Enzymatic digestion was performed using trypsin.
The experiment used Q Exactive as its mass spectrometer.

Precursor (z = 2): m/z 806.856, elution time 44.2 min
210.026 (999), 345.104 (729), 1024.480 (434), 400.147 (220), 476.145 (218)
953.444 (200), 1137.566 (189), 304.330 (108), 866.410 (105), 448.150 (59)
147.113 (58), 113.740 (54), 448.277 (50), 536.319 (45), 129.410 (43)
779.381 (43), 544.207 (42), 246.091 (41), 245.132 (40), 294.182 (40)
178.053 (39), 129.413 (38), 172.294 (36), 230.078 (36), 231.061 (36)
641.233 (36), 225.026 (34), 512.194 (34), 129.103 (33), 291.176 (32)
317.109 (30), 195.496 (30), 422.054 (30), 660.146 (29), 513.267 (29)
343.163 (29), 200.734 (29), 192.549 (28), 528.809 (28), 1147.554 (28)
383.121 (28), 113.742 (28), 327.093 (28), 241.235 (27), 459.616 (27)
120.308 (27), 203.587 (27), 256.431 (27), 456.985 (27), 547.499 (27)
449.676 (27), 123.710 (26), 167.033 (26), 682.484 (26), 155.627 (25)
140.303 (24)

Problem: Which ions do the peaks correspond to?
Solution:
345.104 b3
1024.480 y10
476.145 b4
953.444 y9
1137.566 y11
866.410 y8
448.150 a4
147.113 y1
448.277 y4
779.381 y7
246.091 NM internal
245.132 MI internal
230.078 DN internal
231.061 b2
129.103 y1-H2O
317.109 a3
327.093 b3-H2O

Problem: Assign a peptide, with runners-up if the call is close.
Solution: DDNMIASSSEDTTVK (0.99)

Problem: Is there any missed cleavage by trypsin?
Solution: No site was missed.

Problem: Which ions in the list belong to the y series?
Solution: y1, y4, y7, y8, y9, y10 and y11.

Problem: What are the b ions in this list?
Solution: b2, b3 and b4.